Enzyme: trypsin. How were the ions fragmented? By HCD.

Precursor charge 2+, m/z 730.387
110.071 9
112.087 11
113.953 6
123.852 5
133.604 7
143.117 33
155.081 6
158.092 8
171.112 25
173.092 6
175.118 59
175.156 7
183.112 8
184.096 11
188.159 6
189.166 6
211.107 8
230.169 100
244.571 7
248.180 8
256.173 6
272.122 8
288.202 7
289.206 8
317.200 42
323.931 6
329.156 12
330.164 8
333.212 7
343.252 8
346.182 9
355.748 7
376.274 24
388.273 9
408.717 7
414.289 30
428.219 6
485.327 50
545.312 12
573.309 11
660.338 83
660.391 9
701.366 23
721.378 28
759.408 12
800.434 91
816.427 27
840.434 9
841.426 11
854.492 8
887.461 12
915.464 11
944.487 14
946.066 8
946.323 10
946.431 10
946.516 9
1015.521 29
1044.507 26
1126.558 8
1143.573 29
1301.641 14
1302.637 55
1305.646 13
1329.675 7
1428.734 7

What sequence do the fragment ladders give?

Precursor m/z = 730.387, charge = 2+, neutral mass = 1458.759 Da.

In the y series, reading runs from the C-terminus and begins at water plus a proton (19.018):
y1 175.118: +156.100 = R
y? 346.182: +171.064 = a gap that fits G + N (order open)
y? 573.309: +227.127 = a gap that fits A + R, or L/I + N, or Q + V (order open)
y? 701.366: +128.057 = a gap that fits Q, or A + G (order open)
y? 800.434: +99.068 = V
y? 915.464: +115.030 = D
y? 1044.507: +129.043 = E
y? 1143.573: +99.066 = V
Step from the last y ion to MH+: 316.19 = S with the terminal +229.16

b-ion ladder, read starting at the N-terminus, from a single proton (1.007):
b1 317.200: +316.193 = S with the terminal +229.16
b3 545.312: +228.112 = a gap that fits D + L/I, or E + V, or M + P (order open)
b4 660.338: +115.026 = D
b5 759.408: +99.070 = V
b6 816.427: +57.019 = G
b7 887.461: +71.034 = A
b8 944.487: +57.026 = G
b9 1015.521: +71.034 = A

Joining the ladders at b 1015.521 and y 346.182: 99.07 = V

The steps fix [TMT6plex]-SVEDVGAGAV[171.064 Da]R, where a mass stands for residues that they leave open.

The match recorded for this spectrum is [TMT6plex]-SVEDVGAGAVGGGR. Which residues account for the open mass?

171.064 Da is GGG, whose residues add up to 171.064.
Total: 1458.763 Da calculated, 1458.759 Da from the precursor.

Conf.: near certain, 99%
Annotated peaks:
112.087 immonium R-NH3
143.117 internal AV-CO
158.092 y1-NH3
171.112 internal AV
175.118 y1
230.169 intact tag
272.122 internal DVG
289.206 a1
317.200 b1
329.156 y4-NH3
346.182 y4
388.273 a2
428.219 y5-NH3
545.312 b3
573.309 y7
660.338 b4
701.366 y9
721.378 precursor-H2O++
759.408 b5
800.434 y10
816.427 b6
887.461 b7
915.464 y11
944.487 b8
1015.521 b9
1044.507 y12
1143.573 y13